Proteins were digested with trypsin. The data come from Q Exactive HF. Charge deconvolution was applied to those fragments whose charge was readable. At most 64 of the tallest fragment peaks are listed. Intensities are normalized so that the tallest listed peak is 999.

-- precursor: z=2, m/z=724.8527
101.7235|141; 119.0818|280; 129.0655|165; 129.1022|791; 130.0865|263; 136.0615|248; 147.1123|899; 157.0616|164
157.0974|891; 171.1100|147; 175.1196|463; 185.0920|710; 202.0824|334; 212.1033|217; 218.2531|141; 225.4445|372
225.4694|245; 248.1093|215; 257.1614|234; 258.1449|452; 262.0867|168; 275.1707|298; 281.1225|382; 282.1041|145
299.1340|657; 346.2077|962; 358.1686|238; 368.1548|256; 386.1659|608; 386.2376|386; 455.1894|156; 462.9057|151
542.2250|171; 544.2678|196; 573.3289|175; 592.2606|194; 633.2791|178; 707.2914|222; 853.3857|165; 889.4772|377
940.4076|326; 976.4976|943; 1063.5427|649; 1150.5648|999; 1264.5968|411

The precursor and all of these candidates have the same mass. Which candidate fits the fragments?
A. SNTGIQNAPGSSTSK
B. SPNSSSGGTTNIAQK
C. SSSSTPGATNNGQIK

Option B: SPNSSSGGTTNIAQK. The matched b and y ions number 2 for A, 12 for B and 1 for C.

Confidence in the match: 0.99
Marked peaks:
  1150.5648 y12
  346.2077 y3
  976.4976 y10
  147.1123 y1
  157.0974 a2
  129.1022 y1-18
  185.0920 b2
  299.1340 b3
  1063.5427 y11
  386.1659 b4
  258.1449 y2-17
  1264.5968 y13
  281.1225 b3-18
  889.4772 y9
  202.0824 NS internal
  275.1707 y2
  130.0865 y1-17
  368.1548 b4-18
  358.1686 a4
  257.1614 y2-18
  212.1033 PN internal
  573.3289 y5
  542.2250 b6-18
  455.1894 b5-18
  282.1041 b3-17